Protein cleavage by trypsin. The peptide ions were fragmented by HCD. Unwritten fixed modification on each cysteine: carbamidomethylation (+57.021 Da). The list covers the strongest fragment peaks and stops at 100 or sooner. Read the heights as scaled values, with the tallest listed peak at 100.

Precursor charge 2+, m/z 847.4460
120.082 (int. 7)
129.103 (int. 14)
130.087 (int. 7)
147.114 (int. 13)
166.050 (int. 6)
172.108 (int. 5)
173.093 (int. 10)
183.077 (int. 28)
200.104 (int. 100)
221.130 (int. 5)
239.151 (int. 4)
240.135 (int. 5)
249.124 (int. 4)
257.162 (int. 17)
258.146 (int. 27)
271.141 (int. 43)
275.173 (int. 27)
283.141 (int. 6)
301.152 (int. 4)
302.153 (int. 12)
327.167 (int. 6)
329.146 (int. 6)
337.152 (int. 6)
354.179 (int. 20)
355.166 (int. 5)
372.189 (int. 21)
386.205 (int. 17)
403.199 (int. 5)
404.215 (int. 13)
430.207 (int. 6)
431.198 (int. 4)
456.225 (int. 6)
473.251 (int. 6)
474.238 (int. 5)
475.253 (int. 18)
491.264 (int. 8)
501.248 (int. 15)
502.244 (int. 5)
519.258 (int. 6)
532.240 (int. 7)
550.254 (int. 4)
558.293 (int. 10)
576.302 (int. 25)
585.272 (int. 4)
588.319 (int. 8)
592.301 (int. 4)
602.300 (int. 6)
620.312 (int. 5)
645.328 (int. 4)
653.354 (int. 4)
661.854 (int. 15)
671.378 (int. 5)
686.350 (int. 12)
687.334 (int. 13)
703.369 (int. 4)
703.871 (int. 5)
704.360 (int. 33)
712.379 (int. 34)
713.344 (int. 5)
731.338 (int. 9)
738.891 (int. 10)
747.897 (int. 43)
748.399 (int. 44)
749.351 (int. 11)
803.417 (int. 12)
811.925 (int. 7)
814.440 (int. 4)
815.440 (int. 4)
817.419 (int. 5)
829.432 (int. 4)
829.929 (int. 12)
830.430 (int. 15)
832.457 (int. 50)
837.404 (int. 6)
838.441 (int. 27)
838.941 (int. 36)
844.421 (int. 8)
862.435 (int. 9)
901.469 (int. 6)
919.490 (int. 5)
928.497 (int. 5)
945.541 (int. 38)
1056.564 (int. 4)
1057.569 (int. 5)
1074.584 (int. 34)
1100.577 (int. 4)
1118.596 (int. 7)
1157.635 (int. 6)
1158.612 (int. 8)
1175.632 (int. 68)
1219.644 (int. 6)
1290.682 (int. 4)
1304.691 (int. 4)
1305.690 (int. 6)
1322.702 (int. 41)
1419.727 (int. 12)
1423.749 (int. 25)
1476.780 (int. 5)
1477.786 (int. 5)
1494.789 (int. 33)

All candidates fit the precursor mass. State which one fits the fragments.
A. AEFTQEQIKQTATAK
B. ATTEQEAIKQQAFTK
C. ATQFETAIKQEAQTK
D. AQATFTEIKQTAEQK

AQATFTEIKQTAEQK (D). Matched fragment ions of the b and y series: 3 for A, 5 for B, 11 for C and 29 for D.

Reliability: near certain
Ions assigned: b2 200.104 | y10 1175.632 | y7 832.457 | y13²⁺+i 748.399 | y13²⁺ 747.897 | b3 271.141 | y11 1322.702 | y8 945.541 | parent-H2O²⁺+i 838.941 | y9 1074.584 | y12²⁺ 712.379 | y6 704.360 | y13 1494.789 | b2-NH3 183.077 | y2-NH3 258.146 | y2 275.173 | parent-H2O²⁺ 838.441 | y5 576.302 | y12 1423.749 | b4 372.189 | b4-H2O 354.179 | y4 475.253 | y2-H2O 257.162 | y3-H2O 386.205 | b5-H2O 501.248 | y11²⁺ 661.854 | y1-H2O 129.103 | y6-NH3 687.334 | y1 147.114 | y3 404.215 | y6-H2O 686.350 | b13 1419.727 | y14-NH3²⁺ 803.417 | b7 749.351 | y5-H2O 558.293 | AT internal 173.093 | y13-H2O²⁺ 738.891 | b8 862.435 | b7-H2O 731.338 | y10-NH3 1158.612 | y10²⁺ 588.319 | b8-H2O 844.421 | a5 491.264 | immonium F 120.082 | b10 1118.596 | y1-NH3 130.087 | y14²⁺ 811.925 | QAT-H2O internal 283.141 | b6-H2O 602.300 | y11-H2O+i 1305.690 | b5 519.258 | AEQ internal 329.146 | b11 1219.644 | b6 620.312 | y13-H2O+i 1477.786 | a2 172.108 | b4-NH3 355.166 | y9-H2O+i 1057.569 | y13-H2O 1476.780 | TF-CO internal 221.130 | y12-NH3²⁺ 703.871 | b12 1290.682 | y11-H2O 1304.691 | TF internal 249.124 | y12-H2O²⁺ 703.369 | y9-H2O 1056.564 | QAT internal 301.152 | y7-H2O 814.440 | b10-H2O 1100.577